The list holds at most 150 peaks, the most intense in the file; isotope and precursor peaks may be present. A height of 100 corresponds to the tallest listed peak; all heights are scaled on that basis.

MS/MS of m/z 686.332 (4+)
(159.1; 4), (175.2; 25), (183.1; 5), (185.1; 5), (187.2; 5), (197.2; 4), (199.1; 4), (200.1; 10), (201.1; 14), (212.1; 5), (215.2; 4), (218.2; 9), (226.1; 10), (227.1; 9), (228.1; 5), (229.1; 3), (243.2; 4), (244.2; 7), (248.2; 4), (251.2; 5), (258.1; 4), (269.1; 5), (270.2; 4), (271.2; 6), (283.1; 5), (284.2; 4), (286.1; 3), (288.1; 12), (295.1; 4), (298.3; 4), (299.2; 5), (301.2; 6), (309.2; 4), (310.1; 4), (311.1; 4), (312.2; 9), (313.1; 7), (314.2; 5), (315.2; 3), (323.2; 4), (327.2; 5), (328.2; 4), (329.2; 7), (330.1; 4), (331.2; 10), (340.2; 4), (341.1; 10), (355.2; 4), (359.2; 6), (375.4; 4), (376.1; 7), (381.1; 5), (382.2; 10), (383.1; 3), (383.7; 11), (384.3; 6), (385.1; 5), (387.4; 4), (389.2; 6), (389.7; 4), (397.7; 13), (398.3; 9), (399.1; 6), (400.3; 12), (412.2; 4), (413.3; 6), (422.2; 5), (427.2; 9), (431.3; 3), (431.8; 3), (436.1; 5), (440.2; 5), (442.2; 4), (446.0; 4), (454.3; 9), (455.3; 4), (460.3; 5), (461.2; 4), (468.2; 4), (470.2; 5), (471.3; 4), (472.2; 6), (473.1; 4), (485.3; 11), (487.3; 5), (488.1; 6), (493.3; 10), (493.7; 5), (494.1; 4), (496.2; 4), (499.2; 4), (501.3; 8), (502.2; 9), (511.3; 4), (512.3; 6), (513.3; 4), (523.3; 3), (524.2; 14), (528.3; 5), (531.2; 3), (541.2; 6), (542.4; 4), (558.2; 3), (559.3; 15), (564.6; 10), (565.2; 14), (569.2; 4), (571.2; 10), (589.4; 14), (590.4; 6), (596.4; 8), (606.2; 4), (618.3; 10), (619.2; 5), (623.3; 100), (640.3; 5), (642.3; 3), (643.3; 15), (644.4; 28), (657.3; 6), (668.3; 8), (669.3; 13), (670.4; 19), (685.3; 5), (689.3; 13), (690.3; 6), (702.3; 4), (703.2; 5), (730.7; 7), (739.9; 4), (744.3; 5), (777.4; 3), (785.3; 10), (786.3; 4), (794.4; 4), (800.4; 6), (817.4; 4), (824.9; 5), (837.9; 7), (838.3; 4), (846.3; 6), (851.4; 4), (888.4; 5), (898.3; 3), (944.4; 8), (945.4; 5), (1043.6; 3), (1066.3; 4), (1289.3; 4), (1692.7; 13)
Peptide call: [Carbamyl]-RKAEEHISSSHGDVDYAQASAELAK - 0.90
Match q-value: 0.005; Source protein: ATP synthase epsilon chain (atpC, P58646); Taxon: Escherichia coli
Peak labels:
218.2,y2
331.2,y3
460.3,y4
531.2,y5
618.3,y6
689.3,y7
817.4,y8
888.4,y9
528.3,b4
657.3,b5
794.4,b6
397.7,b6(2+)
454.3,b7(2+)
493.3,b13(3+)
564.6,b15(3+)
201.1,y2-NH3
442.2,y4-H2O
382.2,b3-NH3
644.4,y19-H2O(3+) or b11-H2O(2+)
383.1,b3-NH3 M+1
619.2,y6 M+1
690.3,y7 M+1

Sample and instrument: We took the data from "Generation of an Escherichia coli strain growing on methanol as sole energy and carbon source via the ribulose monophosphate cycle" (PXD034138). The material is from Escherichia coli. The sample: material: cells. Peptides were produced with trypsin as the protease. Instrument used: Orbitrap Fusion Lumos. Fragments were measured at unit resolution, so match them within 0.5 m/z.